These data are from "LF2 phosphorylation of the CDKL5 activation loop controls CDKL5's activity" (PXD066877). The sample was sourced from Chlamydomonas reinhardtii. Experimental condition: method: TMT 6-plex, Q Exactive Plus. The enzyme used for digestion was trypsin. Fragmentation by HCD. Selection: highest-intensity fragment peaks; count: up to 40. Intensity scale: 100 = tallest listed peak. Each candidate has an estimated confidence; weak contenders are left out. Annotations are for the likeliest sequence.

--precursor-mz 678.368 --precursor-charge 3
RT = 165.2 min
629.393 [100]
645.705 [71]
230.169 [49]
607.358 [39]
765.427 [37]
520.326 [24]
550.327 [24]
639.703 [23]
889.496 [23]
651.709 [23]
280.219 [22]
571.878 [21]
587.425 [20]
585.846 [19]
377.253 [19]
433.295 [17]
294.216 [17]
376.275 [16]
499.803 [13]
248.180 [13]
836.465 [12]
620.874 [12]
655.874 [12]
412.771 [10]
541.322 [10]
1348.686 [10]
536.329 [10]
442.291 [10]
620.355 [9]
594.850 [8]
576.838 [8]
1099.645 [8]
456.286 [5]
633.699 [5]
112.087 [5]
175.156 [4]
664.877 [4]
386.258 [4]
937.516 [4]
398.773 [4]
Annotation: 376.275 (y1 +K[TMT6plex]), 433.295 (y2 +G), 520.326 (y3 +S), 607.358 (y4 +S), 765.427 (y6 +SA), 836.465 (y7 +A), 937.516 (y8 +T), 587.425 (b1 +[TMT6plex]-K[TMT6plex]), 294.216 (b1++), 1348.686 (y13-H3PO4), 377.253 (b3-H3PO4++), 412.771 (b4-H3PO4++), 456.286 (b5-H3PO4++), 499.803 (b6-H3PO4++), 1099.645 (b7-H3PO4), 550.327 (b7-H3PO4++), 585.846 (b8-H3PO4++), 664.877 (b10-H3PO4++), 645.705 (prec-H3PO4+++), 230.169 (whole tag)
Proposed peptides:
- [TMT6plex]-K[TMT6plex]PS[Phospho]ASSTASASSGK[TMT6plex]: very likely
Chemical formula: C74[13C]12H149N19[15N]3O31P
Calculated mass: 2032.0810 Da
Explained intensity: 56%
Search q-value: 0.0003
Source protein: Lebercilin domain-containing protein (CHLRE_14g612750v5, A0A2K3CXC7)
Residues: 571-584